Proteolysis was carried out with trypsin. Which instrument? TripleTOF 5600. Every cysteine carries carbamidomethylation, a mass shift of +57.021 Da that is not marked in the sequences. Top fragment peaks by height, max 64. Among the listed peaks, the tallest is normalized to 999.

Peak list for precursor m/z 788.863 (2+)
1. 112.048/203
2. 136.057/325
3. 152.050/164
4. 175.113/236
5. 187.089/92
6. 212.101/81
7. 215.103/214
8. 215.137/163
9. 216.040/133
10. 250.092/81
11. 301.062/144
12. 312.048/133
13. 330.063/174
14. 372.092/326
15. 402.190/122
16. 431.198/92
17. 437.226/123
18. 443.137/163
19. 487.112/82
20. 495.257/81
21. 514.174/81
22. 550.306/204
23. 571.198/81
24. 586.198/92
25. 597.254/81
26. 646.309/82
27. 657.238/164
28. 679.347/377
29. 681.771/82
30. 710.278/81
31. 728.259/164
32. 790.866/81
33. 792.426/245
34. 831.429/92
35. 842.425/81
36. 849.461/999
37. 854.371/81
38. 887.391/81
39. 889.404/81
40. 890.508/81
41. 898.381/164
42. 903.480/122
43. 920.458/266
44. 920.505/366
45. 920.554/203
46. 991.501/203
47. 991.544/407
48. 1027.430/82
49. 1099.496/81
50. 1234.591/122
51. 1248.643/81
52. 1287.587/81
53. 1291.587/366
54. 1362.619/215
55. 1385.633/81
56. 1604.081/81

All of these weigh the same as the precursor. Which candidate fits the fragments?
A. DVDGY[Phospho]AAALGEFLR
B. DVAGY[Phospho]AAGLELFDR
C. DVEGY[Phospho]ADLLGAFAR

Selected: B, DVAGY[Phospho]AAGLELFDR.

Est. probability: 0.99
Annotated peaks: 215.103: b2, 437.226: y3, 443.137: int AGY[Phospho]A, 550.306: y4, 586.198: b5, 646.309: y11^2, 657.238: b6, 679.347: y5, 728.259: b7, 792.426: y6, 831.429: y7-H2O, 849.461: y7, 898.381: b9, 903.480: y8-NH3, 920.505: y8, 991.544: y9, 1027.430: b10, 1287.587: b12, 1291.587: y11, 1362.619: y12